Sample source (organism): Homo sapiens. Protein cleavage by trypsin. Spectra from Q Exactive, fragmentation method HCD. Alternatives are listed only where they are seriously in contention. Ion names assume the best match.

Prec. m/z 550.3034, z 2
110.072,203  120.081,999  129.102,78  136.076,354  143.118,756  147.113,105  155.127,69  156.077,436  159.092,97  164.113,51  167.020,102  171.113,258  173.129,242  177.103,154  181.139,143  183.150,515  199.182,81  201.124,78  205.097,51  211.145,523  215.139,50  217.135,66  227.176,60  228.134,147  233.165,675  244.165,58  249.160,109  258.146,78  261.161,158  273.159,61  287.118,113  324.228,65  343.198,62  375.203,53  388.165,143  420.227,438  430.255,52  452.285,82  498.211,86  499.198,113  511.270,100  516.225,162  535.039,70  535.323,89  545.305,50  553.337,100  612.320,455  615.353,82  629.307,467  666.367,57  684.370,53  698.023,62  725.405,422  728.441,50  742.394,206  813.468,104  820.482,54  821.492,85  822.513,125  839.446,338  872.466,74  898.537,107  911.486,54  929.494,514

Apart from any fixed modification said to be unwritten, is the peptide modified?
Yes. Modification(s): a heavy SILAC label on R10.

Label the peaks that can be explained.
181.139 [y1], 511.270 [y4], 612.320 [y5], 725.405 [y6], 872.466 [y7], 929.494 [y8], 171.113 [b2], 228.134 [b3], 375.203 [b4], 164.113 [y1-NH3], 911.486 [y8-H2O], 143.118 [a2], 120.081 [Imm-F], 159.092 [Imm-W]

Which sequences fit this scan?
GIGFLTSGWR(+6), 0.99

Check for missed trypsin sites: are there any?
Missed sites: 0.

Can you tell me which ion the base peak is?
m/z 120.081 = Imm-F; the immonium ion of phenylalanine.

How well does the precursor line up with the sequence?
Error +0.4 ppm vs. calculated m/z 550.3032.